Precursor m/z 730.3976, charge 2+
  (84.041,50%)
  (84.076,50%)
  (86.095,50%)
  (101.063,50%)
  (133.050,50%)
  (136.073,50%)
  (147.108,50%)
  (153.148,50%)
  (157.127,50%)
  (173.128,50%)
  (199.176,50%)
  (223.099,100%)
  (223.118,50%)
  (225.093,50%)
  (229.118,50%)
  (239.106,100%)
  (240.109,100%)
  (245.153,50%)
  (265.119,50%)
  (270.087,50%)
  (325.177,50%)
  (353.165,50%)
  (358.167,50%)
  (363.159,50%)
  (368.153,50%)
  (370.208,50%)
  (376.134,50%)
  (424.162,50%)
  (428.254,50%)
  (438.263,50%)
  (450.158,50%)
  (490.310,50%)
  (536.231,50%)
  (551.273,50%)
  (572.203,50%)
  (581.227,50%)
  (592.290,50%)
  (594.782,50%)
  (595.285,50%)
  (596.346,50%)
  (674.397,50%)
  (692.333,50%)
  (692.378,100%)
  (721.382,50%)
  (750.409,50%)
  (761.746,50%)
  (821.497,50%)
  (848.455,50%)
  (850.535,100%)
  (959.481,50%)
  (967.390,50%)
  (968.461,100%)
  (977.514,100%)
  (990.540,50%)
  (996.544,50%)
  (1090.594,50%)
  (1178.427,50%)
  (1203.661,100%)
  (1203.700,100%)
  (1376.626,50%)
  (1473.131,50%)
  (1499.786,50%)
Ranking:
#1 QQLIEGVSDLMVK	almost certain
Monoisotopic mass: 1458.7752 Da; Error: +3.7 ppm; Bond coverage: 6 of 12; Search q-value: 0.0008; Source protein: Probable tautomerase HP_0924 (HP_0924, O25581)
Ion assignments: 86.095: Imm-L/I | 370.208: b3 | 490.310: y4 | 692.378: y6 | 721.382: parent-H2O²⁺ | 750.409: b7-H2O | 848.455: y8 | 959.481: y9-H2O | 977.514: y9 | 1090.594: y10 | 1203.661: y11

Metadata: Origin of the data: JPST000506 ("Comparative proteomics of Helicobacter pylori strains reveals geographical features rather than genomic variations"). The proteins had been digested by trypsin.